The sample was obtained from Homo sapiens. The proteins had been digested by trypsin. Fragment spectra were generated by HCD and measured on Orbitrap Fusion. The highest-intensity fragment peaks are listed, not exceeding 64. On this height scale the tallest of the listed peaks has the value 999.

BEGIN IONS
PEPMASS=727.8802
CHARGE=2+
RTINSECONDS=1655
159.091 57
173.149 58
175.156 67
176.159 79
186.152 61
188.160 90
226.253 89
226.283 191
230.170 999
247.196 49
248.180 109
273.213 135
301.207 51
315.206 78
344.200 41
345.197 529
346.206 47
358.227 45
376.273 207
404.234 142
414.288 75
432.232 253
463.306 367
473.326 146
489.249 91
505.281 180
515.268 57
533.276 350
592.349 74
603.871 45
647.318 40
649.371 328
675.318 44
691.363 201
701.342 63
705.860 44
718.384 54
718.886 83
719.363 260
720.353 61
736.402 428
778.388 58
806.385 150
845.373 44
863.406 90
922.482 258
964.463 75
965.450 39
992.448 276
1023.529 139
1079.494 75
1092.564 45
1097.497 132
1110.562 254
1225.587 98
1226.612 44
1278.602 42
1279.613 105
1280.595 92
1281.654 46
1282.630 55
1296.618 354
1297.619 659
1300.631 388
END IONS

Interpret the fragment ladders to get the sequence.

The 2+ precursor at m/z 727.8802 corresponds to a neutral mass of 1453.746 Da.

y fragments, read from the C-terminus, starting with one water and one proton (19.018):
y1 376.273: +357.255 = K(+229.16)
y2 463.306: +87.033 = S
y3 592.349: +129.043 = E
y4 649.371: +57.022 = G
y5 736.402: +87.031 = S
y6 922.482: +186.080 = W
y7 1023.529: +101.047 = T
y8 1110.562: +87.033 = S
Final y -> MH+: 344.19 = perhaps D, after taking off the terminal +229.16

Reading the b ions from the N-terminus, with a proton (1.007) as the start:
b1 345.197: +344.190 = perhaps D, after taking off the terminal +229.16
b2 432.232: +87.035 = S
b3 533.276: +101.044 = T
b4 719.363: +186.087 = W
b5 806.385: +87.022 = S
b6 863.406: +57.021 = G
b7 992.448: +129.042 = E
b8 1079.494: +87.046 = S
The gap from the last b ion to the whole peptide (MH+, less water) is 357.25, which corresponds to K(+229.16)

These steps get as far as (344.190 Da)STWSGESK(tmt), leaving the gaps open.

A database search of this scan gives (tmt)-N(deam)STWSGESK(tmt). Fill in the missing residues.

(tmt)-N(deam) accounts for the 344.190 gap (calc. 344.190).
Its calculated mass is 1453.745 Da, and the precursor gives 1453.746.

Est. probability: 99%
Annotated peaks: imm. W = 159.091; whole tag = 230.170; b1 = 345.197; y1 = 376.273; a2 = 404.234; b2 = 432.232; y2 = 463.306; a3 = 505.281; b3-H2O = 515.268; b3 = 533.276; y3 = 592.349; y4 = 649.371; a4 = 691.363; b4-H2O = 701.342; y5-H2O = 718.384; b4 = 719.363; y5 = 736.402; a5 = 778.388; b5 = 806.385; b6 = 863.406; y6 = 922.482; b7 = 992.448; y7 = 1023.529; b8 = 1079.494; y8 = 1110.562